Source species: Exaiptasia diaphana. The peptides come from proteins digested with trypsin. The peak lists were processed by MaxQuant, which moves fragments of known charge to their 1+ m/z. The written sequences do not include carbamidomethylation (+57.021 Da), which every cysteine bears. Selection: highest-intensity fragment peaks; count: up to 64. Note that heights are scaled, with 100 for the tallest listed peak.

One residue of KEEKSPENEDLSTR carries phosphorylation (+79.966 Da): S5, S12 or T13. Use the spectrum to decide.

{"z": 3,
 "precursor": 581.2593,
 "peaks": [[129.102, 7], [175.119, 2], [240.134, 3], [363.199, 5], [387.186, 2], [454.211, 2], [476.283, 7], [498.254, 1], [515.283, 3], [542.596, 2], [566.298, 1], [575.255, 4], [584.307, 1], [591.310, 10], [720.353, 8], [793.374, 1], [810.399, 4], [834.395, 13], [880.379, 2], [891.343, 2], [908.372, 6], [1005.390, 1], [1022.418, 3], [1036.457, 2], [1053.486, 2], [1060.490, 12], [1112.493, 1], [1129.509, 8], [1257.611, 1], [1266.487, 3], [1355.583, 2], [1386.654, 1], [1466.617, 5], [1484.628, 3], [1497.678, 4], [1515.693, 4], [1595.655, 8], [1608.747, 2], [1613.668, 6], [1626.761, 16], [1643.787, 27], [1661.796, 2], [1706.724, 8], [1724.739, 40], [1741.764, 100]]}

S5 bears the modification, and the peptide is KEEKS[Phospho]PENEDLSTR. It is S5, and not S12, that fits y5 at 591.310, y7 at 834.395 and y9 at 1060.490. Ion evidence (y5 at 591.310, y7 at 834.395 and y9 at 1060.490) fits S5, not T13.

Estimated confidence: high, 99%
What each peak is: 175.119 y1, 363.199 y3, 476.283 y4, 591.310 y5, 720.353 y6, 834.395 y7, 1060.490 y9, 1355.583 y11, 1484.628 y12, 1613.668 y13, 387.186 b3, 515.283 b4, 908.372 b7, 1022.418 b8, 1266.487 b10, 1129.509 y10-H3PO4, 1257.611 y11-H3PO4, 1386.654 y12-H3PO4, 1515.693 y13-H3PO4, 1595.655 y13-H2O, 240.134 b2-H2O, 498.254 b4-NH3, 584.307 b5-H3PO4, 810.399 b7-H3PO4, 891.343 b7-NH3, 1005.390 b8-NH3, 1053.486 b9-H3PO4, 880.379 a7, 575.255 parent-H2O+++, 1741.764 parent